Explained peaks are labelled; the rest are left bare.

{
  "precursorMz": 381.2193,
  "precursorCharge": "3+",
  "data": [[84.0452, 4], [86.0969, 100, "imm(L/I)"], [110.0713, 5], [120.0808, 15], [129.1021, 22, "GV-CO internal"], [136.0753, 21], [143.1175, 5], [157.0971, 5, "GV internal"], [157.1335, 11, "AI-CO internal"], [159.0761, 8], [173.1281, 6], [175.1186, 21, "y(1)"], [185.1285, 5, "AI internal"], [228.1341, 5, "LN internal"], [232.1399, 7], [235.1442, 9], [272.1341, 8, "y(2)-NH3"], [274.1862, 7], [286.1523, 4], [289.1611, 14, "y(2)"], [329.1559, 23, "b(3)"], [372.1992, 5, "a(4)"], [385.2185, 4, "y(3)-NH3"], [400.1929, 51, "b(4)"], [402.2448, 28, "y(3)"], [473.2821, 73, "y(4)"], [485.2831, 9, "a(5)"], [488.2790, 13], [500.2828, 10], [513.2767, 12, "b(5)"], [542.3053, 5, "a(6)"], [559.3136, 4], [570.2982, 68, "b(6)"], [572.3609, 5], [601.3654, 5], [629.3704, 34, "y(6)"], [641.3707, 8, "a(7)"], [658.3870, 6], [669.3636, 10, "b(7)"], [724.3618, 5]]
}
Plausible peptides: {"RGDAIGVALNR": "almost certain, 99%"}
Modifications: none
Elemental formula: C47H84N18O15
Theoretical neutral mass: 1140.6364 Da
Matched intensity: 79%
Bond coverage: 8 of 10
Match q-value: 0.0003
Observed mass: 1140.636 Da
Stretches of unproven order: R1-D3

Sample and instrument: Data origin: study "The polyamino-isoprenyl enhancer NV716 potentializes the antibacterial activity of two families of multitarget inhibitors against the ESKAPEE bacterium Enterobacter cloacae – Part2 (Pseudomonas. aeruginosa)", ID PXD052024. Sample organism: Pseudomonas aeruginosa BWHPSA046. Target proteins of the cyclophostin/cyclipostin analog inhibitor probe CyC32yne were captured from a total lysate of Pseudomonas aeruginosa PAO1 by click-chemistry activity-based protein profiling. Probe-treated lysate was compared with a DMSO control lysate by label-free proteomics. Experimental condition: strain: PAO1; material: total cell lysate; extract: streptavidin enrichment of desthiobiotin-clicked proteins. Peptides were produced with trypsin as the protease. Note that the instrument was Q Exactive Plus. The software merged each recognised isotope cluster into one peak at charge 1.